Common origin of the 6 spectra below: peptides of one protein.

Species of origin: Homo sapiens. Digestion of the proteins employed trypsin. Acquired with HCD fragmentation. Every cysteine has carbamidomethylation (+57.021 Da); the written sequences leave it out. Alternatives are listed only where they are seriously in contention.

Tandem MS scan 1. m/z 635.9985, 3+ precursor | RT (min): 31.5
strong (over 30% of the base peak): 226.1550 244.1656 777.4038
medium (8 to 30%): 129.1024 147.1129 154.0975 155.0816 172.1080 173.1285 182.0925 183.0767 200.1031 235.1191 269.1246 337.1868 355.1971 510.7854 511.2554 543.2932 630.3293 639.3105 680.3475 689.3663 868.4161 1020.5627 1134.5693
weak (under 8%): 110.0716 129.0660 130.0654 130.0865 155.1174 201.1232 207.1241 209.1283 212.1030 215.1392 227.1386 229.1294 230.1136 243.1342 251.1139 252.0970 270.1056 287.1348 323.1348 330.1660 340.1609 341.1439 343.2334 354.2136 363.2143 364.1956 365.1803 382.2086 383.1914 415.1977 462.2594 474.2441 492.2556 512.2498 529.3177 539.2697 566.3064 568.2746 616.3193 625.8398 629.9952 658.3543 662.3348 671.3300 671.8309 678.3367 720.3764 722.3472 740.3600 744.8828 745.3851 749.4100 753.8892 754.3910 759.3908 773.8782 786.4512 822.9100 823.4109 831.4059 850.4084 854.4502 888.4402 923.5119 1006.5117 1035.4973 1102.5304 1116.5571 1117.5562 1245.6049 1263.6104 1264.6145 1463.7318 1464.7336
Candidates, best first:
1. QASLEGATQPHKEWVPK, 99%
Peak annotations:
244.17: y2
777.40: internal PHKEWV
226.16: y2-H2O
129.10: y1-H2O
1020.56: y8
173.13: internal SL-CO
182.09: b2-H2O
689.37: y12^2
147.11: y1
269.12: b3-H2O
200.10: b2
235.12: internal PH
510.79: y8^2
172.11: a2
868.42: b9-H2O
630.33: prec-NH3^3
511.26: b5-H2O
639.31: b7-H2O
183.08: b2-NH3
543.29: internal KEWV
363.21: internal PHK
212.10: internal TQ-H2O
201.12: internal SL
230.11: internal TQ
568.27: b6-H2O
130.09: y1-NH3
383.19: b4-NH3
382.21: b4-H2O
678.34: internal PHKEW
754.39: y13^2+i
243.13: internal LE
753.89: y13^2
786.45: y6
823.41: b15-H2O^2+i
630.00: prec-H2O^3
529.32: y4
745.39: y13-H2O^2+i
270.11: b3-NH3
658.35: y5
343.23: y3
207.12: internal PH-CO
110.07: Imm-H
415.20: internal EWV
740.36: b8-H2O
566.31: y9-NH3^2
923.51: y7
744.88: y13-H2O^2
227.14: y2-NH3
822.91: b15-H2O^2
462.26: y7^2
512.25: internal EWVP
215.14: internal LE-CO
1102.53: b11-H2O
129.07: internal GA
287.13: b3
492.26: internal PHKE
330.17: internal SLE

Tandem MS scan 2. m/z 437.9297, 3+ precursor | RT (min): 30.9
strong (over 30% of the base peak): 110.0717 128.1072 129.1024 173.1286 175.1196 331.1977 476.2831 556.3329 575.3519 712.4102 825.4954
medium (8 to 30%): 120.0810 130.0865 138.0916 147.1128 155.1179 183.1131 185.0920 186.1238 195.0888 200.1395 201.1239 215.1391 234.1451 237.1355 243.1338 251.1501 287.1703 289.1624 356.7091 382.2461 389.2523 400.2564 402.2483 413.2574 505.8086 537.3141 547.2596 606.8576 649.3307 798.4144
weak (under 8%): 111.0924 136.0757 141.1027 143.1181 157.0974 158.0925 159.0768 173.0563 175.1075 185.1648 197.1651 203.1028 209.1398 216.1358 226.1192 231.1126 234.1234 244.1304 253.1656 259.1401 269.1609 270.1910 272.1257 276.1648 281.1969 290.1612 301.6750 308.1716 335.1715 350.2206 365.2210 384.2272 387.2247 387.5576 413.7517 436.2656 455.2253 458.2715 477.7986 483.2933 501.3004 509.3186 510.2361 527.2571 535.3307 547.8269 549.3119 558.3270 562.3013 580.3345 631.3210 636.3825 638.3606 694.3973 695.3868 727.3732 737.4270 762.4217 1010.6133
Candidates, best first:
1. VTTGKLHVSLTR, 99%
Peak annotations:
712.41: y6
476.28: y4
575.35: y5
173.13: a2
825.50: y7
110.07: Imm-H
175.12: y1
556.33: y10^2
186.12: y3-H2O^2
356.71: y6^2
505.81: y9^2
201.12: b2
251.15: internal LH
606.86: y11^2
400.26: internal TGKL
215.14: internal LT
183.11: b2-H2O
389.25: y3
237.14: internal HV
185.09: internal TT-H2O
287.17: internal TGK
1010.61: y9
350.22: internal LHV
259.14: y2-NH3
203.10: internal TT
158.09: y1-NH3
209.14: internal HV-CO
695.39: y6-NH3
276.16: y2
159.08: internal TG
558.33: y5-NH3
694.40: y6-H2O
436.27: internal GKLH
269.16: internal TGK-H2O
175.11: internal TT-CO
458.27: y4-H2O
737.43: b7

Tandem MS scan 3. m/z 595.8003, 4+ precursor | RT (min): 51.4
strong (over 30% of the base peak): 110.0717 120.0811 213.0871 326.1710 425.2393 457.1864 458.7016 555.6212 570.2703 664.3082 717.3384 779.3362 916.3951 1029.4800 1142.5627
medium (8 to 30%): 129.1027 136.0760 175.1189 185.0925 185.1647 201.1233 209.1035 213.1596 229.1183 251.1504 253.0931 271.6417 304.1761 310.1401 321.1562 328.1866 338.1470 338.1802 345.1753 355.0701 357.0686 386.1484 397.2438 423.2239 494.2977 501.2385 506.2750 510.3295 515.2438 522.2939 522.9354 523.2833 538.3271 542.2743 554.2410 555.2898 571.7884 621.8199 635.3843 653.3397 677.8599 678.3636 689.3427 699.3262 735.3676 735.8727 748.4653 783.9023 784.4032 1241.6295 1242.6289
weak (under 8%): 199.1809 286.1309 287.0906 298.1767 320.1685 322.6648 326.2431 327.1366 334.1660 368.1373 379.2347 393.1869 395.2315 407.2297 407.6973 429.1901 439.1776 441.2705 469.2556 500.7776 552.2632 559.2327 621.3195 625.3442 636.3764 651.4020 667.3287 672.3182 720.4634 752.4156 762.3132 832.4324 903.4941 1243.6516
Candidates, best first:
1. M(ox)THALFPPDLVILHDYYYR, 99%
Peak annotations:
717.34: b6
664.31: y4
916.40: y6
779.34: y5
326.17: internal PDL
1029.48: y7
570.27: b5
120.08: Imm-F
213.09: internal PD
1142.56: y8
458.70: y6^2
457.19: b4
110.07: Imm-H
425.24: internal PDLV
555.62: y13^3+i
689.34: a6
784.40: y12^2+i
310.14: internal PPD
783.90: y12^2
653.34: b6-CH4SO
555.29: y13^3
522.29: internal PPDLV
213.16: internal LV
328.19: internal DLV
423.22: internal PPDL
542.27: a5
175.12: y1
229.12: internal DL
678.36: y10^2+i
185.16: internal LV-CO
538.33: internal PDLVI
571.79: y8^2
386.15: b3
699.33: b6-H2O
515.24: y7^2
1242.63: y9+i
185.09: b2-CH4SO
209.10: internal HA
1241.63: y9
522.94: y12^3
677.86: y10^2
253.09: internal HD
621.82: y9^2+i
506.28: b5-CH4SO
201.12: internal DL-CO
136.08: Imm-Y
251.15: internal LH
321.16: y2-NH3
735.87: y11^2+i
338.18: y2
735.37: y11^2
552.26: b5-H2O
429.19: a4
368.14: b3-H2O
326.24: internal LVI
621.32: y9^2
832.43: y13^2
393.19: b4-CH4SO
469.26: internal HALF
441.27: internal DLVI
439.18: b4-H2O
327.14: internal YY
762.31: y5-NH3
407.70: b7^2

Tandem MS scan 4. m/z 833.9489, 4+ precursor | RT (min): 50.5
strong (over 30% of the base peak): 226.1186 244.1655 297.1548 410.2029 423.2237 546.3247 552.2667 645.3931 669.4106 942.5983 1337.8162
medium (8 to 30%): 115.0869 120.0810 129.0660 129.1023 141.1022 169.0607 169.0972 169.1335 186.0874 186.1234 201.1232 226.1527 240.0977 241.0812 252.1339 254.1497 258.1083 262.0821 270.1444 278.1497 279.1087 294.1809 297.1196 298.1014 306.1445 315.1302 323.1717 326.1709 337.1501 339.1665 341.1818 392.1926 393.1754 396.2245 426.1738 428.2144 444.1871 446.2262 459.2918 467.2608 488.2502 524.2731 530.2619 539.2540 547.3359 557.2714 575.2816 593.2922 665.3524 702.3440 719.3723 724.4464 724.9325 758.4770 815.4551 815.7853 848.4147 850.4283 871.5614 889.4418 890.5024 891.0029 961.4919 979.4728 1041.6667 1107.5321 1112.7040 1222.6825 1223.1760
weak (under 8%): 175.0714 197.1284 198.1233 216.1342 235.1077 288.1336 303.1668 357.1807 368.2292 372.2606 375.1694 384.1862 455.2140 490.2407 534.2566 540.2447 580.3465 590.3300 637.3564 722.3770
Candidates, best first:
1. SSLSAFPAQPPVEELGQEQPQAVALLVSSKPK, 99%
Peak annotations:
297.15: internal PAQ
669.41: y13^2
1337.82: y13
942.60: y9
552.27: internal PPVEE
546.32: y5
423.22: internal PPVE
645.39: y6
244.17: y2
270.14: b3-H2O
891.00: y17^2+i
758.48: y7
575.28: b6-H2O
815.79: y23^3+i
428.21: b5-H2O
120.08: Imm-F
890.50: y17^2
1223.18: y23^2+i
665.35: internal PPVEEL
1041.67: y10
871.56: y8
297.12: internal GQE-H2O
129.10: y1-H2O
315.13: internal GQE
294.18: internal PPV
1112.70: y11
724.93: y14-NH3^2
396.22: internal PQAV
593.29: b6
815.46: y23^3
1222.68: y23^2
306.14: internal SAF
326.17: internal PVE
459.29: y4
226.15: y2-H2O
323.17: internal QPP
446.23: b5
467.26: internal PQAVA
889.44: b9
590.33: internal PAQPPV
303.17: internal SSK
288.13: internal SAF-H2O
455.21: internal PVEE
580.35: internal PQAVAL
372.26: y3
357.18: b4-H2O
175.07: b2

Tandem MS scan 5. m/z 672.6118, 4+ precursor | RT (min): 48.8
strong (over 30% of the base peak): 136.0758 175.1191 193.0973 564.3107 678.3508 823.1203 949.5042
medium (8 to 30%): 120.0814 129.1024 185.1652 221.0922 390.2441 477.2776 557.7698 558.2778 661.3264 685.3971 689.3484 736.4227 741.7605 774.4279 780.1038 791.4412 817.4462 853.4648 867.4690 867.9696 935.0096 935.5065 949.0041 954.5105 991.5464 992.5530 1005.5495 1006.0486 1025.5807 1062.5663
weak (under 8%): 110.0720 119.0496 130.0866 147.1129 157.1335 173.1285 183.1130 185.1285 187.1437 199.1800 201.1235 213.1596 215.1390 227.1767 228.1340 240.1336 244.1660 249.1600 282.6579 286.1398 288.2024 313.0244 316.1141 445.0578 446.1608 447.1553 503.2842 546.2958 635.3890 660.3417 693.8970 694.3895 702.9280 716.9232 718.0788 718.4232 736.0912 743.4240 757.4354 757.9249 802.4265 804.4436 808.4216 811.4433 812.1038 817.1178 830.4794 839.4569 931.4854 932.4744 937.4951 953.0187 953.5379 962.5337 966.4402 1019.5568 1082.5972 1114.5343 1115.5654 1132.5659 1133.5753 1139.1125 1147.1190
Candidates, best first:
1. GYEDAVLYLRRLNAVYLNSSSKR, 99%
Peak annotations:
193.10: a2
136.08: Imm-Y
678.35: y6
949.50: b16^2+i
564.31: y5
175.12: y1
823.12: y21^3
949.00: b16^2
867.97: b15^2+i
780.10: y20^3
477.28: y4
741.76: y19^3
867.47: b15^2
1006.05: b17^2+i
185.17: internal VL-CO
221.09: b2
661.33: y6-NH3
390.24: y3
954.51: y8
791.44: y7
1062.57: b18^2
1005.55: b17^2
282.66: y5^2
503.28: y13^3
546.30: y5-H2O
213.16: internal VL
660.34: y6-H2O
228.13: internal LN
718.08: y18^3
447.16: b4-H2O
286.14: internal DAV
316.11: internal EDA

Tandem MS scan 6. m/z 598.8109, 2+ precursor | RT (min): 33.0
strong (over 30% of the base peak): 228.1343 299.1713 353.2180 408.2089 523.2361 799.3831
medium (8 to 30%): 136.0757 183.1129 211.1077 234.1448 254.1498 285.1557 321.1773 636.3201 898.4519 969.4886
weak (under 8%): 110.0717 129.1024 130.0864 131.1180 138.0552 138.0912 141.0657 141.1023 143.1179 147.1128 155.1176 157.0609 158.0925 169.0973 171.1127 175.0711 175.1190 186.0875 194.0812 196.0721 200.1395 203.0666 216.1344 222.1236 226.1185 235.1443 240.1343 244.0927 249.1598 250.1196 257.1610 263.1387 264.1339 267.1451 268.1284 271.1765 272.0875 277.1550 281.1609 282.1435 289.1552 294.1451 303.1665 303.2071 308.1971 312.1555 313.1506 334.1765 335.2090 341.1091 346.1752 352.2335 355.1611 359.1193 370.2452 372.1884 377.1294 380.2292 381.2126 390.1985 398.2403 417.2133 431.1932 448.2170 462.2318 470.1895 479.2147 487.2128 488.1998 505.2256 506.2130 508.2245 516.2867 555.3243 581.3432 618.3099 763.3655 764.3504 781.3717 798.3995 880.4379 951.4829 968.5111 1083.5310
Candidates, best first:
1. LNAVYLN(deam)SSSK, 99%
Peak annotations:
228.13: b2
299.17: b3
523.24: y5
408.21: y4
799.38: y7
636.32: y6
211.11: b2-NH3
321.18: y3
136.08: Imm-Y
969.49: y9
898.45: y8
234.14: y2
285.16: internal NAV
129.10: y1-H2O
281.16: b3-H2O
282.14: b3-NH3
158.09: internal NA-CO
505.23: y5-H2O
186.09: internal NA
200.14: a2
249.16: internal YL-CO
370.25: a4
147.11: y1
390.20: y4-H2O
506.21: y5-NH3
618.31: y6-H2O
143.12: internal AV-CO
781.37: y7-H2O
216.13: y2-H2O
130.09: y1-NH3
381.21: b4-NH3
334.18: internal AVY
277.16: internal YL
263.14: internal VY
235.14: internal VY-CO
1083.53: y10
171.11: internal AV
271.18: a3
398.24: b4
303.17: y3-H2O
175.07: internal SS
380.23: b4-H2O
157.06: internal SS-H2O
951.48: y9-H2O
448.22: internal NAVY
479.21: internal YLN(deam)S
880.44: y8-H2O
203.07: internal N(deam)S
377.13: internal N(deam)SSS

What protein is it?
Omega-hydroxyceramide transacylase (PNPLA1, Q8N8W4).

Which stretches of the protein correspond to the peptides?
VTTGKLHVSLTR (115-126), MTHALFPPDLVILHDYYYR (228-246), GYEDAVLYLRRLNAVYLNSSSKR (247-269), LNAVYLNSSSK (258-268), QASLEGATQPHKEWVPK (301-317), SSLSAFPAQPPVEELGQEQPQAVALLVSSKPK (441-472).

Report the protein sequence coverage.
Covered residues: 103/532 (19%).